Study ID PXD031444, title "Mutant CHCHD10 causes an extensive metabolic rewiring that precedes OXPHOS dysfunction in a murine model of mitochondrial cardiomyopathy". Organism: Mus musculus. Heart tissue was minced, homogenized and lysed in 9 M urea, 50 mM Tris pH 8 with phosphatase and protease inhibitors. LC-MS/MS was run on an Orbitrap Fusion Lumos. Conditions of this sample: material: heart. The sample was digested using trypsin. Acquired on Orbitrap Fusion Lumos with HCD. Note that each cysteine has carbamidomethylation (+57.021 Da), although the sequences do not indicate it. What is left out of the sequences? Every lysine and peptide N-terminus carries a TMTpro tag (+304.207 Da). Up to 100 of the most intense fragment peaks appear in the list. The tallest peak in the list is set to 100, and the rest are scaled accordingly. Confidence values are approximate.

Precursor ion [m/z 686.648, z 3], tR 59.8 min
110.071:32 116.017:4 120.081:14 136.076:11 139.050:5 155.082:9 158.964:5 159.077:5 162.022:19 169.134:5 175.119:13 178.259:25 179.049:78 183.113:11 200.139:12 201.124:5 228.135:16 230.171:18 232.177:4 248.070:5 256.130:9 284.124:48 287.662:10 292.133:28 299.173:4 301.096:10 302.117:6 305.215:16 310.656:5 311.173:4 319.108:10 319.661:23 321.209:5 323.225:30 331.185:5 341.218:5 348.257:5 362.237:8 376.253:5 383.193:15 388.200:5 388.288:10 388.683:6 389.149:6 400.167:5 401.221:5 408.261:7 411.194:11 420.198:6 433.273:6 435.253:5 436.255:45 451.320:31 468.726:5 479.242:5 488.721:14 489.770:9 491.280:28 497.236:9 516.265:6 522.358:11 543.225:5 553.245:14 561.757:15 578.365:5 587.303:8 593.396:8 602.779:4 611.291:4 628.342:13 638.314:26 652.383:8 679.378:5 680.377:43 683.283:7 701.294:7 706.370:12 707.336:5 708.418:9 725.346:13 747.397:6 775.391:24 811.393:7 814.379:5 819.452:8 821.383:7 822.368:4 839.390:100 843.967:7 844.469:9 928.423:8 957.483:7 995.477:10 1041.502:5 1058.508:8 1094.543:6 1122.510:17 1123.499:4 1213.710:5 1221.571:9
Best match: GEM(+15.99)SNPGEVCSALNLC - secure
Formula: C76[13C]7H137N21[15N]2O31S3 | Share of listed intensity explained: 39% | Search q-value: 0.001 | Protein match: Prosaposin (Psap, Q61207) | Species: Mus musculus | Peptide ends: one end was not made by the enzyme | Order not shown by the fragments: P6-E8, C10-N14
Peak identities:
179.049: y1
284.124: int. PGE
292.133: y2
299.173: int. ALN
301.096: int. CSA-H2O
305.215: intact tag
319.108: int. CSA
341.218: int. LNL
362.237: b1
383.193: int. PGEV
389.149: y3-NH3
491.280: b2
543.225: int. PGEVC
638.314: b3
707.336: b4-H2O
725.346: b4
775.391: b5-CH4SO
811.393: a5
821.383: b5-H2O
822.368: b5-NH3
839.390: b5
1058.508: b8-CH4SO
1122.510: b8
1221.571: b9